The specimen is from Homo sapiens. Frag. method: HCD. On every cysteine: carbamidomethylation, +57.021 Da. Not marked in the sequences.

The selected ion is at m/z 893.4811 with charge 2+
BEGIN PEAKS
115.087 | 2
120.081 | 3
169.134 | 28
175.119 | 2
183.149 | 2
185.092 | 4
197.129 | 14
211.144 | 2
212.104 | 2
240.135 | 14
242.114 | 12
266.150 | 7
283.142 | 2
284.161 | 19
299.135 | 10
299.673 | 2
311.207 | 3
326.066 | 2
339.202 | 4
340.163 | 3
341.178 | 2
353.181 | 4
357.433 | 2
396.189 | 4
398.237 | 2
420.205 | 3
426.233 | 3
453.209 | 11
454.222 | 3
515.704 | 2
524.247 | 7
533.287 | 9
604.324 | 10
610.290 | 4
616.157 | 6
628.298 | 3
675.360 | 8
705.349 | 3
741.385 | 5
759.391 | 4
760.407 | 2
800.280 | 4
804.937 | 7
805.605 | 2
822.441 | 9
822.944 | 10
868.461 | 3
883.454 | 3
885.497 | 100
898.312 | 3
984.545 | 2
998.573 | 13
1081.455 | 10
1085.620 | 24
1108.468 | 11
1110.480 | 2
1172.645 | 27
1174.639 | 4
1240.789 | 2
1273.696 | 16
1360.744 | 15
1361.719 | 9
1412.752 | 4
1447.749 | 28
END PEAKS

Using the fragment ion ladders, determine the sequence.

Charge 2+ and m/z 893.4811 put the neutral mass of the precursor at 1784.948 Da.

The y ladder begins at 19.018 (water plus a proton) and is read from the C-terminus:
y1 175.119: +156.101 = R
y3 420.205: +245.086 = a gap consistent with M + N
y4 533.287: +113.082 = L/I
y5 604.324: +71.037 = A
y6 675.360: +71.036 = A
y8 885.497: +210.137 = a gap consistent with L/I + P
y9 998.573: +113.076 = L/I
y10 1085.620: +87.047 = S
y11 1172.645: +87.025 = S
y12 1273.696: +101.051 = T
y14 1447.749: +174.053 = perhaps S + S
Remaining mass between the last y ion and MH+: 338.21 = a gap (residues unknown)

b series, N-terminal residue first, counted from a proton (1.007):
b ion 240.135: +239.128 = a gap (residues unknown)
b ion 339.202: +99.067 = V
b ion 426.233: +87.031 = S

From b 426.233, y 1273.696 and the neutral mass: 87.03 = S

Putting the steps together: {239.128}VSSTSSL{210.137}AAL{245.086}R. This is not a full sequence. Any L could be I.

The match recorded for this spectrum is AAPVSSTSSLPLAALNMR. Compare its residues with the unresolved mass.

239.128 Da is AAP, whose residues add up to 239.127.
210.137 Da is PL, whose residues add up to 210.137.
245.086 Da is NM, whose residues add up to 245.083.
Peptide mass: 1784.945 Da (calculated).

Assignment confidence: firm
Identified fragments: 115.087 a2, 169.134 internal-PV-28, 175.119 y1, 183.149 internal-LP-28, 197.129 internal-PV, 211.144 internal-LP, 240.135 b3, 266.150 internal-PVS-18, 284.161 internal-PVS, 311.207 a4, 339.202 b4, 398.237 a5, 420.205 y3, 426.233 b5, 533.287 y4, 604.324 y5, 675.360 y6, 822.441 y16(2+), 822.944 y16(2+)+i, 868.461 y8-17, 883.454 b10-18, 885.497 y8, 998.573 y9, 1085.620 y10, 1172.645 y11, 1273.696 y12, 1447.749 y14